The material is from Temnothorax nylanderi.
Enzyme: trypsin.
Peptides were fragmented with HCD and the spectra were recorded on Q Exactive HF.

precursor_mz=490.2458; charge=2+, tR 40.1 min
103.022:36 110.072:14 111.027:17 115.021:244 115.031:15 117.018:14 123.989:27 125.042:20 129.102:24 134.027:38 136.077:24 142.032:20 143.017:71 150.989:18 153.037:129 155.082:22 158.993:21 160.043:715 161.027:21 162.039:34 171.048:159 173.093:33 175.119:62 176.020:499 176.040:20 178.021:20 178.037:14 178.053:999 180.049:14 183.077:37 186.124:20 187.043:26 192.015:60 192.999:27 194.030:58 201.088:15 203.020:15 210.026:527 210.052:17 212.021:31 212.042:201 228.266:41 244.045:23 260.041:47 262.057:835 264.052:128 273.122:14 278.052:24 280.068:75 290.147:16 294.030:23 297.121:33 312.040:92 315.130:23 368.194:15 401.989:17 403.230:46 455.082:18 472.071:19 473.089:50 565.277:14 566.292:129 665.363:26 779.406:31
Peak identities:
* 136.077 = immonium Y
* 173.093 = a2+
* 175.119 = y1+
* 183.077 = b2-H2O+
* 201.088 = b2+
* 273.122 = y2-NH3+
* 290.147 = y2+
* 297.121 = b3-H2O+
* 315.130 = b3+
* 403.230 = y3+
* 566.292 = y4+
* 665.363 = y5+
* 779.406 = y6+
Likeliest peptide: EANVYLDR (90%)
Monoisotopic mass: 978.4771 Da; Error: -0.0 ppm; Order not shown by the fragments: E1-A2